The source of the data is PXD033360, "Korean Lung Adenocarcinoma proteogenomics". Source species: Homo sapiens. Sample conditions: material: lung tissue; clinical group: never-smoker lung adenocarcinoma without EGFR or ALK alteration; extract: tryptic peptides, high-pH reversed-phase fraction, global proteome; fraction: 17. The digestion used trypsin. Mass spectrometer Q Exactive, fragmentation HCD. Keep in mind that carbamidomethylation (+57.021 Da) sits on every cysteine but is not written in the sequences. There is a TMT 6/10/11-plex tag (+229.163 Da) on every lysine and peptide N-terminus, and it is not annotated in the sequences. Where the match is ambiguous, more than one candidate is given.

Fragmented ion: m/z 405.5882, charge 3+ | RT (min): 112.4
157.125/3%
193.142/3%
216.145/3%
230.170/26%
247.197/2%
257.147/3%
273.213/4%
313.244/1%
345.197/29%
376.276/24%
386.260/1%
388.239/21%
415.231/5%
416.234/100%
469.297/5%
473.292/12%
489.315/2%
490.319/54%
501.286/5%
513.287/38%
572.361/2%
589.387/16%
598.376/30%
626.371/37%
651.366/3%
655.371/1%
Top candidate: DAPIVNK
Probability: 99%
Modifications: only the fixed ones | Molecular formula: C49[13C]8H97N11[15N]2O15 | Explained intensity: 90% | Bonds covered: 6 of 6 | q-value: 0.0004 | Source protein: Fibronectin (FN1, P02751) | Protein positions: 1163-1169 | Protein's organism: Homo sapiens | Precursor neutral mass: 1213.743 Da | Residues whose order the peaks leave open: none
Ion assignments:
376.28 → y1
490.32 → y2
589.39 → y3
345.20 → b1
416.23 → b2
513.29 → b3
626.37 → b4
473.29 → y2-NH3
572.36 → y3-NH3
388.24 → a2
598.38 → a4
230.17 → whole tag